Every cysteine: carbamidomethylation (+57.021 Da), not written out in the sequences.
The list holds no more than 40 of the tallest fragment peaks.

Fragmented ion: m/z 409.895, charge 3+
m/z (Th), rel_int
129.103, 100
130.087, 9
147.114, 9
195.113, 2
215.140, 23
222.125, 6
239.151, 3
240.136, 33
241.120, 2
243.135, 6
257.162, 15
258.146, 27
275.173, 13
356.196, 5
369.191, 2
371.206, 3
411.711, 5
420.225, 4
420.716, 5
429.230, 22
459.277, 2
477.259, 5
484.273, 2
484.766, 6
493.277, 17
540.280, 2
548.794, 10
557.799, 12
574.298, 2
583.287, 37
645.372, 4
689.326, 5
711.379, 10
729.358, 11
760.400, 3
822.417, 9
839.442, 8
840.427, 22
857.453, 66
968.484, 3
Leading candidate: IEKPDRVDQK, almost certain, 99%
Modified residues: none
Theoretical neutral mass: 1226.6619 Da
Share of listed intensity explained: 81%
From protein: Uncharacterized protein LOC113496134 (LOC113496134, A0A7E5VRY9)
Organism: Trichoplusia ni
Marked peaks: 129.10 = y1-H2O; 130.09 = y1-NH3; 147.11 = y1; 215.14 = a2; 243.14 = b2; 257.16 = y2-H2O; 258.15 = y2-NH3; 275.17 = y2; 369.19 = internal PDR; 371.21 = internal DRV; 420.23 = y7-H2O++; 420.72 = y7-NH3++; 429.23 = y7++; 477.26 = b8++; 484.27 = y8-H2O++; 484.77 = y8-NH3++; 493.28 = y8++; 548.79 = y9-H2O++; 557.80 = y9++; 583.29 = internal PDRVD; 645.37 = y5; 760.40 = y6; 839.44 = y7-H2O; 840.43 = y7-NH3; 857.45 = y7

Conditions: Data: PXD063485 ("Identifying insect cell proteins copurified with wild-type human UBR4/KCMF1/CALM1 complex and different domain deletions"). Organism(s): Trichoplusia ni. The sample: strain: High Five cells; material: purified recombinant human UBR4/KCMF1/CALM1 complex with copurified insect proteins; extract: HisTrap affinity and size-exclusion purification. Proteolytic enzyme: trypsin. Fragmentation by HCD; spectra measured on Orbitrap Exploris 480.